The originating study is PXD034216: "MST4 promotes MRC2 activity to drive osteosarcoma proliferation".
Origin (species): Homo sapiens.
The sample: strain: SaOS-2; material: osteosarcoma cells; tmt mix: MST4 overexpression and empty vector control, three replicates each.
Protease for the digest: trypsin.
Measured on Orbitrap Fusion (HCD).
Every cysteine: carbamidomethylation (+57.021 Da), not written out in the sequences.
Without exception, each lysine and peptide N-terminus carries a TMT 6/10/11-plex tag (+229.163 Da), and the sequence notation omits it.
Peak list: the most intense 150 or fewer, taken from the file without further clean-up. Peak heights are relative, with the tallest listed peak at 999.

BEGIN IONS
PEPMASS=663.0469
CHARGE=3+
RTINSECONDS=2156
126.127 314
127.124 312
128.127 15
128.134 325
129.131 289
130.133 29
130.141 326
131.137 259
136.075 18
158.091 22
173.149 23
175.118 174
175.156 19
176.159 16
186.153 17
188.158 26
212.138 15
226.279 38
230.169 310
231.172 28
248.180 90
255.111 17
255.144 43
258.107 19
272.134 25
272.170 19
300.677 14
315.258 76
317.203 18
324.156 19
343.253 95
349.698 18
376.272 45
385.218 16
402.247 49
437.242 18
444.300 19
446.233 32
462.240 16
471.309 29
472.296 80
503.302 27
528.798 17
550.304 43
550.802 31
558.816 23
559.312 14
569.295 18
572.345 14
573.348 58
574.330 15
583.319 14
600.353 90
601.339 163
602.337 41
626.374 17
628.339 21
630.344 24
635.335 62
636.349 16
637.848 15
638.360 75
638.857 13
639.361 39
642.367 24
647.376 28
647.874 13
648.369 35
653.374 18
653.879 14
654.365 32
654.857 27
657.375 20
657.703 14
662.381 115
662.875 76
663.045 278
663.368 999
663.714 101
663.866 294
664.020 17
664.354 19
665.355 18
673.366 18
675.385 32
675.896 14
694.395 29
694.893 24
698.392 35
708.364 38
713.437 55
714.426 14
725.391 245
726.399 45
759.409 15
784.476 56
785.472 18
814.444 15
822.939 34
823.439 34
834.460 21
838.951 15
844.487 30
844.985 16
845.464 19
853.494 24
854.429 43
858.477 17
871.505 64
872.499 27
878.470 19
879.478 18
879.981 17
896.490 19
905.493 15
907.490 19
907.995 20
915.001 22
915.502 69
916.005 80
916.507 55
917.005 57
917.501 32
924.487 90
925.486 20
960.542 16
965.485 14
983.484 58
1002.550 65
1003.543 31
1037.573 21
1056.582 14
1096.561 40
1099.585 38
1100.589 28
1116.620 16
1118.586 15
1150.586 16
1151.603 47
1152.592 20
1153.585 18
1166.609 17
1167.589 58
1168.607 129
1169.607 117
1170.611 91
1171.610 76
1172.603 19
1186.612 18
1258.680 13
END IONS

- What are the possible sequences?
  1) LQELASPPAGRPTPAPR (confidence 0.99)

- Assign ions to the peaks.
  y1 (175.118), y2 (272.170), y6 (638.360), y11 (1116.620), y11++ (558.816), y13++ (637.848), y14++ (694.395), y16++ (822.939), b1 (343.253), b2 (471.309), b3 (600.353), b4 (713.437), b5 (784.476), b6 (871.505), b11++ (675.385), b15++ (858.477), y1-NH3 (158.091), y2-NH3 (255.144), y8-NH3 (834.460), y9-NH3 (905.493), y10-NH3 (1002.550), y11-NH3 (1099.585), y11-NH3++ (550.304), b3-NH3 (583.319), b6-H2O (853.494), b14-NH3++ (814.444), a1 (315.258), parent-NH3+++ (657.375), parent+++ (663.045), cleaved tag (230.169), reporter ion (126.127), reporter ion (127.124), reporter ion (128.127), reporter ion (128.134), reporter ion (129.131), reporter ion (130.133), reporter ion (130.141), reporter ion (131.137), cleaved tag iso1 (231.172), y11-NH3++ iso1 (550.802), y6 iso1 (639.361), y14++ iso1 (694.893), b5 iso1 (785.472), y16++ iso1 (823.439), y11-NH3 iso1 (1100.589)

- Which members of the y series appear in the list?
  y1, y2, y6, y11, y13, y14 and y16.

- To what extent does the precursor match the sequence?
  Calc. m/z 663.0477, error -1.2 ppm.

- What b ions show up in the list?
  b1, b2, b3, b4, b5, b6, b11 and b15.